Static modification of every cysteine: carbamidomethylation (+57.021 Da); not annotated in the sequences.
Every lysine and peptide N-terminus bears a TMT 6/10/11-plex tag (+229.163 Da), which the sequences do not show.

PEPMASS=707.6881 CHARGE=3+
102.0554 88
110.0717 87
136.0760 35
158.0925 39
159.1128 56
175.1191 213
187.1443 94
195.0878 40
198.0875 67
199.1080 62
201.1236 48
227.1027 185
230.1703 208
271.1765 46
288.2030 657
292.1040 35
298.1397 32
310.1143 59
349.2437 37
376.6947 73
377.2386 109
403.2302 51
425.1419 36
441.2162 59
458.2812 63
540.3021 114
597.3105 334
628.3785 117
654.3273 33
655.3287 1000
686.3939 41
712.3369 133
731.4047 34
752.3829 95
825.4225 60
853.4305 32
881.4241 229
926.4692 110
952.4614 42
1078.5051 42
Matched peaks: 655.3287 = b3, 288.2030 = y2, 597.3105 = y5, 881.4241 = b5, 175.1191 = y1, 230.1703 = cleaved tag, 227.1027 = internal-PE, 712.3369 = y6, 540.3021 = b2, 926.4692 = y8, 377.2386 = b1, 752.3829 = b4, 102.0554 = imm. E, 110.0717 = imm. H, 199.1080 = internal-PE-CO, 825.4225 = y7, 310.1143 = internal-DGH, 403.2302 = y3, 201.1236 = internal-VT, 271.1765 = y2-NH3, 952.4614 = b6, 1078.5051 = b8-H2O, 195.0878 = internal-GH, 158.0925 = y1-NH3, 349.2437 = a1, 425.1419 = internal-DGHD, 136.0760 = imm. Y, 853.4305 = a5, 298.1397 = internal-PEA
Candidate sequences:
  FYDPEAGSVTLDGHDLR, probability 0.99
Formula: C91[13C]4H142N23[15N]O31 | Theoretical neutral mass: 2120.0377 Da | Precursor mass error: +2.2 ppm | Source protein: Mitochondrial potassium channel ATP-binding subunit (Abcb8, Q9CXJ4) | Organism: Mus musculus | Measured neutral mass: 2120.042 Da

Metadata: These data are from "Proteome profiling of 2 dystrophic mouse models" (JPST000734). Derived from Mus musculus. Experimental condition: strain: C57BL/6 background; material: tibialis anterior muscle; health: mixed: healthy and Duchenne muscular dystrophy models; time: 80 weeks of age; multiplexed genotypes: wild type, mdx, mdx52 (3 mice each); fraction: IEF fraction 22. The digestion used trypsin. The instrument in this experiment was Q Exactive; ions were fragmented by HCD.